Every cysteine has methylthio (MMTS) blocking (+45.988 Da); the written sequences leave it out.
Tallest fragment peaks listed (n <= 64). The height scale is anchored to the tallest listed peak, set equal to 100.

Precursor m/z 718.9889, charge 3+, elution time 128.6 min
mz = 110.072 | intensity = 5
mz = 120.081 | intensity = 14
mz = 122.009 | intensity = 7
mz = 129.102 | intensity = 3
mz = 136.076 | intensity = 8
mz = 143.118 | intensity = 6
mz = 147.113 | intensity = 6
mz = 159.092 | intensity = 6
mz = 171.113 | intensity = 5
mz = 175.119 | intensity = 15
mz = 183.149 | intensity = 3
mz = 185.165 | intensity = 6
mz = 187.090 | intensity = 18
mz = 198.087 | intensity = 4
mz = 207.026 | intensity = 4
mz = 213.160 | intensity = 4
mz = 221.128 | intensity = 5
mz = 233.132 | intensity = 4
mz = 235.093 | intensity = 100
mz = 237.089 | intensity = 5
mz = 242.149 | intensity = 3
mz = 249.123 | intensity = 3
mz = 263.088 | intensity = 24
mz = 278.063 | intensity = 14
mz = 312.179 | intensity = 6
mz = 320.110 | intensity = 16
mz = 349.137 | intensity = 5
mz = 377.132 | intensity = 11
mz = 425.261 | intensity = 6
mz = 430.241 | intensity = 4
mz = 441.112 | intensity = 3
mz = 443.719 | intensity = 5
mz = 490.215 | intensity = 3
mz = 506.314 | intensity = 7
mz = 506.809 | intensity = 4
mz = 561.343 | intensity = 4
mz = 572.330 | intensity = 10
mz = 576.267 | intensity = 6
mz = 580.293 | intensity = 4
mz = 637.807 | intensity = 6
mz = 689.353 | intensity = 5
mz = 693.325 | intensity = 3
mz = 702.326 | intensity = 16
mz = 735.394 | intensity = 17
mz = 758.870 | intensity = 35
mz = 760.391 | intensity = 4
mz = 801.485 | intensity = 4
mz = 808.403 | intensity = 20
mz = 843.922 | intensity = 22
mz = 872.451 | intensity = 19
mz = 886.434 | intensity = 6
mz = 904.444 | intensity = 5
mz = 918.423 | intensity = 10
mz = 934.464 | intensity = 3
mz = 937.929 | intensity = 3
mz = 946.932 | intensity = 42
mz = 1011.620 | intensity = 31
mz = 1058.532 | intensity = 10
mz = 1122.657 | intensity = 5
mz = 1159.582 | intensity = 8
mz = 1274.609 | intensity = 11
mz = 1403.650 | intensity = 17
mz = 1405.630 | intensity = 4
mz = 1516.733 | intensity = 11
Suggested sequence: CLGCAVIEDTWHYFLHR
Match confidence: 0.99
Modified residues: only the fixed ones
Formula: C96H139N25O24S4
Calculated monoisotopic mass: 2153.9308 Da
Precursor error: +6.5 ppm
Source protein: Methylsterol monooxygenase 1 (Msmo1, O35532)
Location: 142-158
Observed mass: 2153.945 Da
Order not shown by the fragments: C1-L2
Annotation:
mz = 110.072 | intensity = 5 | label = immonium H
mz = 120.081 | intensity = 14 | label = immonium F
mz = 122.009 | intensity = 7 | label = a1
mz = 129.102 | intensity = 3 | label = ?
mz = 136.076 | intensity = 8 | label = immonium Y
mz = 143.118 | intensity = 6 | label = internal LG-CO
mz = 147.113 | intensity = 6 | label = ?
mz = 159.092 | intensity = 6 | label = immonium W
mz = 171.113 | intensity = 5 | label = internal LG
mz = 175.119 | intensity = 15 | label = y1
mz = 183.149 | intensity = 3 | label = ?
mz = 185.165 | intensity = 6 | label = internal VI-CO
mz = 187.090 | intensity = 18 | label = ?
mz = 198.087 | intensity = 4 | label = ?
mz = 207.026 | intensity = 4 | label = internal GC
mz = 213.160 | intensity = 4 | label = internal VI
mz = 221.128 | intensity = 5 | label = ?
mz = 233.132 | intensity = 4 | label = ?
mz = 235.093 | intensity = 100 | label = a2
mz = 237.089 | intensity = 5 | label = ?
mz = 242.149 | intensity = 3 | label = ?
mz = 249.123 | intensity = 3 | label = ?
mz = 263.088 | intensity = 24 | label = b2
mz = 278.063 | intensity = 14 | label = internal GCA
mz = 312.179 | intensity = 6 | label = y2
mz = 320.110 | intensity = 16 | label = b3
mz = 349.137 | intensity = 5 | label = ?
mz = 377.132 | intensity = 11 | label = internal GCAV
mz = 425.261 | intensity = 6 | label = y3
mz = 430.241 | intensity = 4 | label = ?
mz = 441.112 | intensity = 3 | label = ?
mz = 443.719 | intensity = 5 | label = ?
mz = 490.215 | intensity = 3 | label = ?
mz = 506.314 | intensity = 7 | label = ?
mz = 506.809 | intensity = 4 | label = ?
mz = 561.343 | intensity = 4 | label = ?
mz = 572.330 | intensity = 10 | label = y4
mz = 576.267 | intensity = 6 | label = ?
mz = 580.293 | intensity = 4 | label = y8²⁺
mz = 637.807 | intensity = 6 | label = y9²⁺
mz = 689.353 | intensity = 5 | label = ?
mz = 693.325 | intensity = 3 | label = y10-H2O²⁺
mz = 702.326 | intensity = 16 | label = y10²⁺
mz = 735.394 | intensity = 17 | label = y5
mz = 758.870 | intensity = 35 | label = y11²⁺
mz = 760.391 | intensity = 4 | label = ?
mz = 801.485 | intensity = 4 | label = ?
mz = 808.403 | intensity = 20 | label = y12²⁺
mz = 843.922 | intensity = 22 | label = y13²⁺
mz = 872.451 | intensity = 19 | label = y6
mz = 886.434 | intensity = 6 | label = ?
mz = 904.444 | intensity = 5 | label = ?
mz = 918.423 | intensity = 10 | label = y14²⁺
mz = 934.464 | intensity = 3 | label = ?
mz = 937.929 | intensity = 3 | label = y15-H2O²⁺
mz = 946.932 | intensity = 42 | label = y15²⁺
mz = 1011.620 | intensity = 31 | label = ?
mz = 1058.532 | intensity = 10 | label = y7
mz = 1122.657 | intensity = 5 | label = ?
mz = 1159.582 | intensity = 8 | label = y8
mz = 1274.609 | intensity = 11 | label = y9
mz = 1403.650 | intensity = 17 | label = y10
mz = 1405.630 | intensity = 4 | label = ?
mz = 1516.733 | intensity = 11 | label = y11

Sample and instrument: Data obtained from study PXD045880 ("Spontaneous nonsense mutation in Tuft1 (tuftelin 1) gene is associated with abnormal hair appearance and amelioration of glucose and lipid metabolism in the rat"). The sample derives from Rattus norvegicus. Liver powder solubilised in 1% SDS, reduced with TCEP, alkylated with MMTS, SP4 cleanup, Lys-C/trypsin digestion, C18 desalting; 50 cm C18 nanoLC, 120 min gradient, Orbitrap Exploris 480 DDA with FAIMS (-40/-60 V). The proteins underwent trypsin digestion. Which instrument and fragmentation? Orbitrap Exploris 480 and HCD.